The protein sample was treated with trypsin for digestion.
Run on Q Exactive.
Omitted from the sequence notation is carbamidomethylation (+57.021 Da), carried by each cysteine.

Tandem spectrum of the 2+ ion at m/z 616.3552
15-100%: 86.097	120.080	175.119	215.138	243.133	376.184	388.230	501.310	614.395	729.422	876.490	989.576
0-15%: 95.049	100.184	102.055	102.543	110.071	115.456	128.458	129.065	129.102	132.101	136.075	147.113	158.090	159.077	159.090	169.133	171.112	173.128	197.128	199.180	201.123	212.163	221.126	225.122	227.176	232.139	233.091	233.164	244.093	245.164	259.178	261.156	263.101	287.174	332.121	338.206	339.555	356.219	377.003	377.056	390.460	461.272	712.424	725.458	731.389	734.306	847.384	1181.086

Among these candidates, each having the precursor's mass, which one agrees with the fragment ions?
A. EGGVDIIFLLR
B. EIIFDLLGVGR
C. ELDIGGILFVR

It's B: EIIFDLLGVGR.

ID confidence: 0.99
Peak assignments:
* 86.097 = Imm-L/I
* 102.055 = a1
* 120.080 = Imm-F
* 158.090 = y1-NH3
* 171.112 = int LG
* 175.119 = y1
* 199.180 = int II-CO
* 215.138 = a2
* 225.122 = b2-H2O
* 227.176 = int II
* 232.139 = y2
* 243.133 = b2
* 263.101 = int FD
* 338.206 = b3-H2O
* 356.219 = b3
* 376.184 = int IFD
* 388.230 = y4
* 501.310 = y5
* 614.395 = y6
* 729.422 = y7
* 731.389 = b6
* 876.490 = y8
* 989.576 = y9